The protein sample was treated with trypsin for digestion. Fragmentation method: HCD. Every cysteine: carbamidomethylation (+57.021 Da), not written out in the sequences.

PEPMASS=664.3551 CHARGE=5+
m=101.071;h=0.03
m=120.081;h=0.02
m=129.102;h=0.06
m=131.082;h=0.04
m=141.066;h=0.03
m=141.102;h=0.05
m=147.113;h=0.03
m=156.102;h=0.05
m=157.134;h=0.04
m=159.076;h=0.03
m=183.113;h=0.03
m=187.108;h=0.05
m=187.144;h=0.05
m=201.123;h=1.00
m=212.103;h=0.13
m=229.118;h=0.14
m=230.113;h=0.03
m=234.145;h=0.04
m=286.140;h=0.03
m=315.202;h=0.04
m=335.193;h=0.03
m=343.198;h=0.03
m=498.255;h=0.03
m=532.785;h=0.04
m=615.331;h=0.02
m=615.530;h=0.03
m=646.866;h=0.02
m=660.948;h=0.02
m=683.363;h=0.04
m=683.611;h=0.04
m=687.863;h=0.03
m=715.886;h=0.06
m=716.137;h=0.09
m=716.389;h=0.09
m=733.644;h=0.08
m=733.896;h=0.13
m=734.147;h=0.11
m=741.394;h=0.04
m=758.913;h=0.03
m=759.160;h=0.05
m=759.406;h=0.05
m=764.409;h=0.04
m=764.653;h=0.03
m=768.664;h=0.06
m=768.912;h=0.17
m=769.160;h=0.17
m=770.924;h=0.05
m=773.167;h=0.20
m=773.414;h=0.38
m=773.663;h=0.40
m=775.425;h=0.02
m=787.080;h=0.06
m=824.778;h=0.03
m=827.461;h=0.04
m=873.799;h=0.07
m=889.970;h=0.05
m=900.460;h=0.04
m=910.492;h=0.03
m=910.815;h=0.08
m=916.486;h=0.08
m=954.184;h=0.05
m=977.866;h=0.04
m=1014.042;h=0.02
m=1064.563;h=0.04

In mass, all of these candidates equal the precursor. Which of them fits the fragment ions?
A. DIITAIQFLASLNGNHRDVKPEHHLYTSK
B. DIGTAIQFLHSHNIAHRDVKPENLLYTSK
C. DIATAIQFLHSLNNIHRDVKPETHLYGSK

Answer: B
The b and y ion matches total 5 for A, 15 for B and 3 for C.

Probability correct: 0.99
Marked peaks: 201.123 a2; 773.414 y13-NH3 2+; 229.118 b2; 212.103 internal-GTA-H2O; 916.486 y23 3+; 873.799 y22 3+; 787.080 y20 3+; 129.102 y1-H2O; 954.184 y24 3+; 532.785 y9 2+; 977.866 y25 3+; 1064.563 y9; 131.082 internal-GT-CO; 741.394 y19 3+; 234.145 y2; 286.140 b3; 141.066 internal-GT-H2O; 824.778 y21 3+; 159.076 internal-GT; 230.113 internal-GTA; 147.113 y1; 498.255 y4; 335.193 y3; 343.198 internal-DVK; 101.071 Imm-Q; 660.948 precursor-NH3 5+; 120.081 Imm-F